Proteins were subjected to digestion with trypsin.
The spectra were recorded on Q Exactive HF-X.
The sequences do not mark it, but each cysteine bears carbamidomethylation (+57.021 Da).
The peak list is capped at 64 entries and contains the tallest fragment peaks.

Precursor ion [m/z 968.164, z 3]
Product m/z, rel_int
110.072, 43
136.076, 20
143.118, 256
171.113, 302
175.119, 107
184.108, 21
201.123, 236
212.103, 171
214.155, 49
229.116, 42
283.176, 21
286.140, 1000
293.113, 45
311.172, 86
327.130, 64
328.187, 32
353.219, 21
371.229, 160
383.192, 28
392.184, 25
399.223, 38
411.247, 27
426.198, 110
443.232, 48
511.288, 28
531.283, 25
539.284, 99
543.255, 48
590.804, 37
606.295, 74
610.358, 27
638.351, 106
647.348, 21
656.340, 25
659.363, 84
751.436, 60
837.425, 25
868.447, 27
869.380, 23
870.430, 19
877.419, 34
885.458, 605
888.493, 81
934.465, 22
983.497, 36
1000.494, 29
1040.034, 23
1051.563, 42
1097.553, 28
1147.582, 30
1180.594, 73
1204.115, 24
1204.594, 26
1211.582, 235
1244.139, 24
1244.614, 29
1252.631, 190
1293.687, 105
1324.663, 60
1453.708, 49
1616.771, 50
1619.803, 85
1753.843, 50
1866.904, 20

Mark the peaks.
175.119 (y1), 411.247 (y3), 659.363 (y5), 885.458 (y7), 443.232 (y7++), 1000.494 (y8), 1211.582 (y10), 606.295 (y10++), 1324.663 (y11), 1453.708 (y12), 1616.771 (y13), 1753.843 (y14), 877.419 (y14++), 1866.904 (y15), 983.497 (y16++), 1040.034 (y17++), 1097.553 (y18++), 1204.115 (y20++), 1252.631 (y21++), 171.113 (b2), 286.140 (b3), 399.223 (b4), 143.118 (a2), 371.229 (a4), 184.108 (PN-CO internal), 201.123 (LD-CO internal), 212.103 (PN internal), 229.116 (LD internal), 293.113 (YE internal), 311.172 (PNV internal), 327.130 (PND internal), 328.187 (VDL internal), 426.198 (PNVD internal), 539.284 (PNVDL internal), 543.255 (IHYE internal), 638.351 (PNVDLV internal), 110.072 (Imm-H), 136.076 (Imm-Y)

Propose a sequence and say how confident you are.
GLDIPNVDLVIHYELPNDPETFVHR
How sure: confident, 99%

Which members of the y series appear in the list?
y1, y3, y5, y7, y8, y10, y11, y12, y13, y14, y15, y16, y17, y18, y20 and y21.

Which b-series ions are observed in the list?
b2, b3 and b4.

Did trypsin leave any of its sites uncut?
Missed cleavages: none.